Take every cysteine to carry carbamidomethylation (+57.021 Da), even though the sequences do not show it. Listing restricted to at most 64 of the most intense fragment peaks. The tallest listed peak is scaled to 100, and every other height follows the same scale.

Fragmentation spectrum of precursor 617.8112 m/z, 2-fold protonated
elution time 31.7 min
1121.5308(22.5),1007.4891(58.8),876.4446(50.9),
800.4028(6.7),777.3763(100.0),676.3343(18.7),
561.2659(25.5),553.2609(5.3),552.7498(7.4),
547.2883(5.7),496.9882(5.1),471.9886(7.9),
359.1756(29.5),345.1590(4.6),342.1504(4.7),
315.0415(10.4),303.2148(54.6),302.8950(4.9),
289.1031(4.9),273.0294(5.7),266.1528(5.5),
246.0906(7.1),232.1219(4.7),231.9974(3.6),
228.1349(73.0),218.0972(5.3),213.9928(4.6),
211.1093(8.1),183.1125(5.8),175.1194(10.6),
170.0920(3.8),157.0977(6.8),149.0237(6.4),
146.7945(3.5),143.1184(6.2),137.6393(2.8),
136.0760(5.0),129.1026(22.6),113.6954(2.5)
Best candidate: INMVTEEDKR
Conf.: confident, 99%
Elemental formula: C50H87N15O19S | Error: +4.5 ppm | Share of listed intensity explained: 78% | Bonds covered: 8 of 9
Ion assignments:
1121.5308(22.5) [y9],1007.4891(58.8) [y8],876.4446(50.9) [y7],
800.4028(6.7) [?],777.3763(100.0) [y6],676.3343(18.7) [y5],
561.2659(25.5) [y9++],553.2609(5.3) [?],552.7498(7.4) [y9-NH3++],
547.2883(5.7) [y4],496.9882(5.1) [?],471.9886(7.9) [?],
359.1756(29.5) [b3],345.1590(4.6) [int(NMV)],342.1504(4.7) [b3-NH3],
315.0415(10.4) [?],303.2148(54.6) [y2],302.8950(4.9) [?],
289.1031(4.9) [?],273.0294(5.7) [?],266.1528(5.5) [?],
246.0906(7.1) [int(NM)],232.1219(4.7) [?],231.9974(3.6) [?],
228.1349(73.0) [b2],218.0972(5.3) [int(NM-CO)],213.9928(4.6) [?],
211.1093(8.1) [b2-NH3],183.1125(5.8) [?],175.1194(10.6) [y1],
170.0920(3.8) [?],157.0977(6.8) [?],149.0237(6.4) [?],
146.7945(3.5) [?],143.1184(6.2) [?],137.6393(2.8) [?],
136.0760(5.0) [?],129.1026(22.6) [?],113.6954(2.5) [?]

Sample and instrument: organism=Homo sapiens. Fragmentation type: HCD.